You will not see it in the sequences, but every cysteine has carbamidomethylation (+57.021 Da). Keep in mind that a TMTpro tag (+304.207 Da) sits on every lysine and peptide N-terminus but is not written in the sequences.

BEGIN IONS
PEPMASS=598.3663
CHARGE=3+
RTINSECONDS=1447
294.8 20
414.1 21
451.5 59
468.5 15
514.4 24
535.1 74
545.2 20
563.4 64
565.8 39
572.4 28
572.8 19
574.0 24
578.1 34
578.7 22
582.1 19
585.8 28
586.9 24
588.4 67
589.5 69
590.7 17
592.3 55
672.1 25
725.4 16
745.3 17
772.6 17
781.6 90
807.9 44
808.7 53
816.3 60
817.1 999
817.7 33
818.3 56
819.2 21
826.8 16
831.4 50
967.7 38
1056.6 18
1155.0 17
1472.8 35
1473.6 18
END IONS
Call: KTETHHK, probability 90%
Formula: C61[13C]21H136N16[15N]6O21 | Monoisotopic mass: 1792.0777 Da | Error: -0.4 ppm | Intensity explained: 14% | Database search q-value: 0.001 | Protein match: Histone H2A type 1-K (H2ac15, Q8CGP7) | Residues: 120-126 | Residues the ladder does not order: T2-E3
Peak annotations: 451.5 -> y1, 588.4 -> y2, 294.8 -> y2^2+, 414.1 -> y4^2+, 1056.6 -> y6, 967.7 -> b3, 535.1 -> b4^2+, 672.1 -> b6^2+

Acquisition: Biological source: Mus musculus. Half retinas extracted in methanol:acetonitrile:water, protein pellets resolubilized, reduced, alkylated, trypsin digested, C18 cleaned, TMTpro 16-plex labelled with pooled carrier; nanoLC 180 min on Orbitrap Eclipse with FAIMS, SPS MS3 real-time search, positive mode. Protease: trypsin. Note that the data were acquired on Orbitrap Eclipse with CID fragmentation. Expect fragment mass errors of up to 0.5 m/z.